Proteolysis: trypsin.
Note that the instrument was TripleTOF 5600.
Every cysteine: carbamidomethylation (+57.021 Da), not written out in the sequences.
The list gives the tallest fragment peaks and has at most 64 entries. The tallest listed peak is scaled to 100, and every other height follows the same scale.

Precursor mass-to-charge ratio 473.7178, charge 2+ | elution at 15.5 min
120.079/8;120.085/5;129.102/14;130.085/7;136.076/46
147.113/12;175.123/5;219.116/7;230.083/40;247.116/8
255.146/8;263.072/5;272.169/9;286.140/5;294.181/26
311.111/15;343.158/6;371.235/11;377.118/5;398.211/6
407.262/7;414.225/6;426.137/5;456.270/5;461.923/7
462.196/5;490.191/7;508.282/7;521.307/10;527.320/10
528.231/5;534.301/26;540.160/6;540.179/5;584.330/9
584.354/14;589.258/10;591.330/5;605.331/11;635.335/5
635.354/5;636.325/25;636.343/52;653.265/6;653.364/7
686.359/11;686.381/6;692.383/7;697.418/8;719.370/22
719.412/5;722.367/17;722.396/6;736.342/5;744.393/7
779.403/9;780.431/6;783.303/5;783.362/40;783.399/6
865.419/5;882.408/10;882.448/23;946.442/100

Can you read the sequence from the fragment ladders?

The precursor m/z of 473.7178 at charge 2+ translates to a neutral mass of 945.421 Da.

y-ion ladder, read starting at the C-terminus, from H2O plus a proton (19.018):
y1 147.113: +128.095 = K
y2 294.181: +147.068 = F
y3 407.262: +113.081 = L/I
y4 521.307: +114.045 = N
y5 636.343: +115.036 = D
y6 783.362: +147.019 = M(+15.99)
Delta mass, final y ion to intact peptide (MH+): 163.07 = Y

With a proton (1.007) as the starting point, the b ladder from the N-terminus reads:
b2 311.111: +310.104 = perhaps M(+15.99) + Y (order unknown)
b3 426.137: +115.026 = D
b4 540.179: +114.042 = N
b5 653.265: +113.086 = L/I
Gap between the last b ion and the whole peptide (MH+, less water): 275.15 = perhaps F + K (order unknown)

The matched sequence, YM(+15.99)DNIFK, has a theoretical mass of 945.427 Da. Caveat: nothing in these steps tells L from I.

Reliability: almost certain
Matched peaks:
120.079,immonium F
129.102,y1-H2O
130.085,y1-NH3
136.076,immonium Y
147.113,y1
294.181,y2
311.111,b2
407.262,y3
426.137,b3
521.307,y4
540.179,b4
636.343,y5
653.265,b5
783.303,b6-NH3
783.362,y6
946.442,precursor